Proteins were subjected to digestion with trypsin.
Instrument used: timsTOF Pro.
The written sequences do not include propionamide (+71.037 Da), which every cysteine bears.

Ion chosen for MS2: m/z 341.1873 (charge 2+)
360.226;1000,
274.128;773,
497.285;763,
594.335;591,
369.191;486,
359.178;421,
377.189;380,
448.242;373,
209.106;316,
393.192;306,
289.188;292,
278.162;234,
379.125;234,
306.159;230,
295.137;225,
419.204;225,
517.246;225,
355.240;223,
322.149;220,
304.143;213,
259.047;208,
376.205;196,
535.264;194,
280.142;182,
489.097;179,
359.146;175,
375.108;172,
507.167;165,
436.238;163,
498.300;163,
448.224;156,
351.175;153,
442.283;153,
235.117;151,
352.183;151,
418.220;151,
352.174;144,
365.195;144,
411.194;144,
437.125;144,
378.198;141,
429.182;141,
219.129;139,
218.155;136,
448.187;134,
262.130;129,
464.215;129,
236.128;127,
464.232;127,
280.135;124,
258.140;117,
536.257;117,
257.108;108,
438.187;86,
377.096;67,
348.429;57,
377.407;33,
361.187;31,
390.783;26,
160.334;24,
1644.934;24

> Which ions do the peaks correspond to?
289.19 → y3
360.23 → y4
497.29 → y5
594.34 → y6
322.15 → b3
393.19 → b4
464.23 → b5
535.26 → b6
304.14 → b3-H2O
517.25 → b6-H2O
365.20 → a4
280.14 → int(HAA)
306.16 → int(PHA)

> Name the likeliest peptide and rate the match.
1. SPHAAAK [0.99]

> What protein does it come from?
Ankyrin-3 (ANK3, Q12955), residues 623 to 629.

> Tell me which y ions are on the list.
y3, y4, y5 and y6.

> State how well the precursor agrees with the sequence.
Using the theoretical m/z of 341.1876, one obtains an error of -0.8 ppm.